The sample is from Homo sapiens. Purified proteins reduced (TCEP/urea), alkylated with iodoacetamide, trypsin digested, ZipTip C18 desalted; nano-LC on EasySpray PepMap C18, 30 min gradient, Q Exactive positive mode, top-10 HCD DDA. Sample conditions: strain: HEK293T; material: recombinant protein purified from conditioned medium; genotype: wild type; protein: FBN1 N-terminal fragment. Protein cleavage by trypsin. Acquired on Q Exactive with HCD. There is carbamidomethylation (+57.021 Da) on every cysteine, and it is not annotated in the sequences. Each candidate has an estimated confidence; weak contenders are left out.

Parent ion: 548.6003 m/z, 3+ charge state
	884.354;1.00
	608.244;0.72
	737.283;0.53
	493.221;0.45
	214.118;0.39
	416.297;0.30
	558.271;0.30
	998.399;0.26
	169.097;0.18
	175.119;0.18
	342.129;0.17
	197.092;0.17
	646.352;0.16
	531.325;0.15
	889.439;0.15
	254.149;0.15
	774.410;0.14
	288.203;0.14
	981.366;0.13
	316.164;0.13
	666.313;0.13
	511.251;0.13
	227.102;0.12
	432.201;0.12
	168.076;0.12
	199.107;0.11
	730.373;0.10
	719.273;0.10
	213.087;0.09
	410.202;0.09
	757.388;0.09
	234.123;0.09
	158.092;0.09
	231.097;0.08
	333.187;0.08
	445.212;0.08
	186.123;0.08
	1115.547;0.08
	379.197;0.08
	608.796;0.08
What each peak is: y3 +LRK 416.30; y4 +D 531.33; y5 +N[Deamidated] 646.35; y6 +Q 774.41; y7 +D 889.44; y9^2 +PE 558.27; y10^2 +T 608.80; y6-NH3 757.39; y6-NH3^2 379.20; b2-H2O 168.08; b4-H2O 410.20; b5-H2O 511.25; a2 158.09; internal-PED 342.13
Sequence: QGIETPEDQN[Deamidated]DLRK (98%)
Formula: C67H110N20O28
Error: -0.5 ppm
Observed mass: 1642.779 Da